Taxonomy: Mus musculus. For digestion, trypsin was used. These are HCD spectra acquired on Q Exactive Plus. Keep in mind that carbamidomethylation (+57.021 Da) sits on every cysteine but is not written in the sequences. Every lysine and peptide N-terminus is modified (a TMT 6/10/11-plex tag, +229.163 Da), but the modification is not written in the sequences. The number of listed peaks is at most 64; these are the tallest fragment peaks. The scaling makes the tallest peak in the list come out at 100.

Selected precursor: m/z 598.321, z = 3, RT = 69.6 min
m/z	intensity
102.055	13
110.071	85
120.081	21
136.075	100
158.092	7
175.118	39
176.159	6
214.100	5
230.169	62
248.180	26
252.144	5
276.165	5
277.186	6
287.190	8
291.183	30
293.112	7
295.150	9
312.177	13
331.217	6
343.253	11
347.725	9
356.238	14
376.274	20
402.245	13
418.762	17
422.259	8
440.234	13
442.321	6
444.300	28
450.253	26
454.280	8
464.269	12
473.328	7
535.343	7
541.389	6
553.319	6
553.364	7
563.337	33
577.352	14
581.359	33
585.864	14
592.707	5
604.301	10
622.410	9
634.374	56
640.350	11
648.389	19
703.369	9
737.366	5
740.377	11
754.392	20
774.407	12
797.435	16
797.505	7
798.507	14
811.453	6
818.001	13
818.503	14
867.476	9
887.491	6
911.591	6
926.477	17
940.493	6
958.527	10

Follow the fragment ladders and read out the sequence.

Precursor at m/z 598.321 and 3+, hence neutral mass 1791.941 Da.

With water plus a proton (19.018) as the starting point, the y ladder from the C-terminus reads:
y1 175.118: +156.100 = R
y2 312.177: +137.059 = H
y3 440.234: +128.057 = Q
y4 553.319: +113.085 = L/I
y5 640.350: +87.031 = S
y6 754.392: +114.042 = N
y7 867.476: +113.084 = L/I
Subtracting the last y ion from MH+: 925.47 = a gap of unknown composition

Start at 1.007 (a proton) and follow the b series from the N-terminus:
b1 287.190: +286.183 = G with the terminal +229.16
b2 450.253: +163.063 = Y
b3 563.337: +113.084 = L/I
b4 634.374: +71.037 = A
b5 797.435: +163.061 = Y
b6 926.477: +129.042 = E

Answer: the peptide is GYIAYELNSLQHR, with calculated mass 1791.947 Da. Telling L from I takes more than these masses.

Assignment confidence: 99%
Annotated peaks: imm(Y) (136.075), imm(H) (110.071), cleaved tag (230.169), b4 (634.374), y1 (175.118), b3 (563.337), b2 (450.253), y6 (754.392), b6 (926.477), b5 (797.435), imm(E) (102.055), y3 (440.234), y2 (312.177), y5 (640.350), y7 (867.476), y2-NH3 (295.150), a2 (422.259), b1 (287.190), a3 (535.343), y1-NH3 (158.092), YE internal (293.112), y4 (553.319), y6-NH3 (737.366)